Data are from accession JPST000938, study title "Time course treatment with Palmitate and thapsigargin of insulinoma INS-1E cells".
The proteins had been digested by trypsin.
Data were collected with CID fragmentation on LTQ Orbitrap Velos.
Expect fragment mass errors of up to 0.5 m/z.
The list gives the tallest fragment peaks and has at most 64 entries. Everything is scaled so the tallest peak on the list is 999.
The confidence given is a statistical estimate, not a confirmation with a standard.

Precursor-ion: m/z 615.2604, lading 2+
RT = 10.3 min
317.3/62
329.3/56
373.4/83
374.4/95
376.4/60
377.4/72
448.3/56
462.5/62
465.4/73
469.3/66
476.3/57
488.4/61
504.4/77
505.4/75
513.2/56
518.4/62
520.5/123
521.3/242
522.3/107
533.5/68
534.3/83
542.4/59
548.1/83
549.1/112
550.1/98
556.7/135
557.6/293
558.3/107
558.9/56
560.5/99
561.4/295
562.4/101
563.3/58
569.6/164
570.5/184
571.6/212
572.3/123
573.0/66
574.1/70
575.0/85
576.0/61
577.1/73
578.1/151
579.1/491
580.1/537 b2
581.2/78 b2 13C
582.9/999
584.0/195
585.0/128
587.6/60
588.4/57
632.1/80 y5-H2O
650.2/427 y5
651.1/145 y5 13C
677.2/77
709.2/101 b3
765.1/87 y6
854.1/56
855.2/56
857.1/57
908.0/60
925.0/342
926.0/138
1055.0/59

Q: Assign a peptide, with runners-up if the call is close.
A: [iTRAQ8plex]-C[Carbamidomethyl]DEC[Carbamidomethyl]GER
P(correct): 0.98

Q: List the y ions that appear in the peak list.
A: y5 and y6.

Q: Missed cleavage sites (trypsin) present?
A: Missed sites: 0.

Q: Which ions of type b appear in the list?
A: b2 and b3.